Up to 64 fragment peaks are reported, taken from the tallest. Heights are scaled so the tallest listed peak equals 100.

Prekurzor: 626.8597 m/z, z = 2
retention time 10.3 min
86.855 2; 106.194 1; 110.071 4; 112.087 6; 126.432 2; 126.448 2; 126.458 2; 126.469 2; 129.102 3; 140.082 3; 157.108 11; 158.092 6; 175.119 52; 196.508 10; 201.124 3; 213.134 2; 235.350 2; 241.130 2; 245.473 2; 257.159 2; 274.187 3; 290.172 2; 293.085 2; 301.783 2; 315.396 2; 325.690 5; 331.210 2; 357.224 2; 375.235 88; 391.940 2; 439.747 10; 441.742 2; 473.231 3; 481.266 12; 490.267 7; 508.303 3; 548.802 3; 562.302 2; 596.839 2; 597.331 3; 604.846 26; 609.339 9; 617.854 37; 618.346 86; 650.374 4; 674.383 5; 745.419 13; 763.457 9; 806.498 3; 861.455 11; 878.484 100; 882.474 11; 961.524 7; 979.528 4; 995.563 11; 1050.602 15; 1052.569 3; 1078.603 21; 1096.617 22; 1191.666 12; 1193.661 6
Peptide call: RTLHAAIDTVR
Match confidence: 99%
Modified residues: none | Calculated mass: 1251.7048 Da | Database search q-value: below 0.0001 | Protein: Protein kinase domain-containing protein (SMACR_08748, A0A8S9A1P5) | Location: 308-318 | Protein's organism: Sordaria macrospora | Measured neutral mass: 1251.705 Da
Fragment ions: 175.12: y1 | 274.19: y2 | 375.24: y3 | 490.27: y4 | 674.38: y6 | 745.42: y7 | 882.47: y8 | 441.74: y8^2+ | 995.56: y9 | 1096.62: y10 | 508.30: b4 | 290.17: b5^2+ | 650.37: b6 | 325.69: b6^2+ | 763.46: b7 | 878.48: b8 | 439.75: b8^2+ | 979.53: b9 | 1078.60: b10 | 157.11: y1-H2O | 158.09: y1-NH3 | 257.16: y2-NH3 | 357.22: y3-H2O | 473.23: y4-NH3 | 241.13: b2-NH3 | 861.46: b8-NH3 | 961.52: b9-H2O | 481.27: b9-H2O^2+ | 1050.60: a10 | 617.85: precursor-H2O^2+ | 618.35: precursor-NH3^2+ | 201.12: internal-TV | 110.07: Imm-H | 112.09: Imm-R-NH3

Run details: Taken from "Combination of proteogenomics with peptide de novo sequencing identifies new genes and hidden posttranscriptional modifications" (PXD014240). This sample is of Sordaria macrospora origin. The sample: strain: R19027 (wild type); genotype: wild type; genome: PRJNA391581; material: mycelium; time: 7 days; medium: BMM liquid medium; method: trypsin digestion, pH 8. Digest: trypsin.